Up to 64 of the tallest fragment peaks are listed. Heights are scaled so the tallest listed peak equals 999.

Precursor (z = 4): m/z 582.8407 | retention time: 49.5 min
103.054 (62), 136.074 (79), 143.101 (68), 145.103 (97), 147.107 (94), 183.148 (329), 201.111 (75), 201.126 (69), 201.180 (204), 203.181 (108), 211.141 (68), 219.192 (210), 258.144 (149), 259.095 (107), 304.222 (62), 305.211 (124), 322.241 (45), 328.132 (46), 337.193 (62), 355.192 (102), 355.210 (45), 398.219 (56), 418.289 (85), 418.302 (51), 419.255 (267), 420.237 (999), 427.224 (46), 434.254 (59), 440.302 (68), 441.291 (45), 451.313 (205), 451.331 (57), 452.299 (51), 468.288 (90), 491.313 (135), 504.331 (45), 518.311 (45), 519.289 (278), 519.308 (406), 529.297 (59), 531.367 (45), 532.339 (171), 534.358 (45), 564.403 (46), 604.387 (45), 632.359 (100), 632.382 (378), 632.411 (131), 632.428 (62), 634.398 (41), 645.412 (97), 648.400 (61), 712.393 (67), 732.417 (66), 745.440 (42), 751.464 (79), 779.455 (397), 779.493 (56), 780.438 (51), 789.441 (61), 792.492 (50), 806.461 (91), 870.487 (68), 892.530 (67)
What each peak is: 258.144 = internal-ISG, 305.211 = whole tag, 398.219 = y4-H2O++, 420.237 = b1, 427.224 = y5-NH3++, 451.313 = y1, 491.313 = a2, 519.308 = b2, 604.387 = a3, 632.382 = b3, 712.393 = y3, 751.464 = a4, 779.455 = b4, 806.461 = y5-CH4SO, 892.530 = b5
Proposed peptide: [iTRAQ8plex]-DVIFLPISGLVGTNM[Oxidation]K[iTRAQ8plex] 90%
Mods: an iTRAQ 8-plex tag on the N-terminus, oxidation on M15 and an iTRAQ 8-plex tag on K16
Explained intensity: 43%

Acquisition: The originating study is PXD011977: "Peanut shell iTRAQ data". organism=Arachis hypogaea. Sample conditions: run type: fraction series; material: shell; extract: high-pH reversed-phase peptide fraction; itraq channels: mixed treatment conditions. Proteolysis was carried out with trypsin. Measurements were performed with TripleTOF 5600 as the instrument.